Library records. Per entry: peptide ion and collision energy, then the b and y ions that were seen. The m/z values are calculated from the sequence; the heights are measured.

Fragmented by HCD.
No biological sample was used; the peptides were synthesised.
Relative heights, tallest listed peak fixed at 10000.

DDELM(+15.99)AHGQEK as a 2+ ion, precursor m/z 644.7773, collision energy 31
147.113, 2490 (y1)
231.061, 4849 (b2)
276.155, 1768 (y2)
360.104, 10000 (b3)
461.235, 6157 (y4)
465.229, 3442 (y8^2)
473.188, 3667 (b4)
529.750, 4751 (y9^2)
587.264, 1901 (y10^2)
598.294, 5469 (y5)
669.331, 6030 (y6)
816.367, 7236 (y7)
929.451, 2786 (y8)
1142.442, 2002 (b10)

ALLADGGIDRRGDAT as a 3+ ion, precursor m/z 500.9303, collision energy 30
120.066, 568 (y1)
185.128, 2656 (b2)
191.103, 93 (y2)
298.213, 577 (b3)
338.180, 850 (y6^2)
369.250, 45 (b4)
395.694, 376 (y7^2)
480.746, 82 (y9^2)
509.257, 3850 (y10^2)
519.252, 71 (y5)
566.771, 3591 (y11^2)
602.289, 7690 (y12^2)
658.831, 10000 (y13^2)
675.353, 431 (y6)
790.380, 79 (y7)

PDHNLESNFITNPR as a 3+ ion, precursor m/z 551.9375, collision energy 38
175.119, 1897 (y1)
213.087, 247 (b2)
244.135, 297 (y4^2)
272.172, 1558 (y2)
289.140, 336 (b5^2)
350.146, 815 (b3)
353.661, 980 (b6^2)
386.215, 910 (y3)
454.199, 479 (b8^2)
464.189, 1244 (b4)
487.262, 10000 (y4)
577.273, 908 (b5)
600.346, 4941 (y5)
706.315, 898 (b6)
747.415, 1497 (y6)
907.390, 1367 (b8)

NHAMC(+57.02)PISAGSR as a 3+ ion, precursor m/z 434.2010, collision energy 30
175.119, 1163 (y1)
195.608, 42 (y4^2)
227.597, 57 (b4^2)
252.109, 1179 (b2)
262.151, 85 (y2)
307.612, 580 (b5^2)
319.172, 1290 (y3)
323.146, 1627 (b3)
344.193, 232 (y7^2)
356.139, 172 (b6^2)
390.210, 1552 (y4)
454.187, 2062 (b4)
477.242, 10000 (y5)
590.326, 654 (y6)
614.217, 5225 (b5)
687.378, 687 (y7)
711.270, 57 (b6)